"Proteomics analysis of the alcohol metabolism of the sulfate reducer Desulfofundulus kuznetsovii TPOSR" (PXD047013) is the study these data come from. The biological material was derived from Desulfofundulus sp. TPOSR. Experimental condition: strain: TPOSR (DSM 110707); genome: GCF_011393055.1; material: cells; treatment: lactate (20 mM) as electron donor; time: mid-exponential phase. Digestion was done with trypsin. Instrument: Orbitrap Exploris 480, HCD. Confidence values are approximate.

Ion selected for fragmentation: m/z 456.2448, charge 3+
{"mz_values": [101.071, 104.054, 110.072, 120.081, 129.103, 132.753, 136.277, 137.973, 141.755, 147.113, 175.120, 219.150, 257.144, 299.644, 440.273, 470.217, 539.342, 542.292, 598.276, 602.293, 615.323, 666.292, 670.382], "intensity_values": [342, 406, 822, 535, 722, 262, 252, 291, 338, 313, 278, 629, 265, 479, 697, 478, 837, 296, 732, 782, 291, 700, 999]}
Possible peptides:
  HFGQQVMVHRK, probability 99%
Chemical formula: C60H95N21O14S | Precursor error: +2.7 ppm | Matched intensity: 74% | Bonds covered: 7 of 10 | Protein match: 3'-phosphate/5'-hydroxy nucleic acid ligase (SAMN02745219_00991, A0A1M6DNX5) | Protein positions: 263-273 | Measured neutral mass: 1365.713 Da
Matched peaks:
imm Q	101.071
imm M	104.054
imm H	110.072
imm F	120.081
y1-18	129.103
y1	147.113
a2	257.144
b5^2	299.644
y3	440.273
b4	470.217
y4	539.342
b5	598.276
b10-17^2	602.293
y10^2	615.323
y5	670.382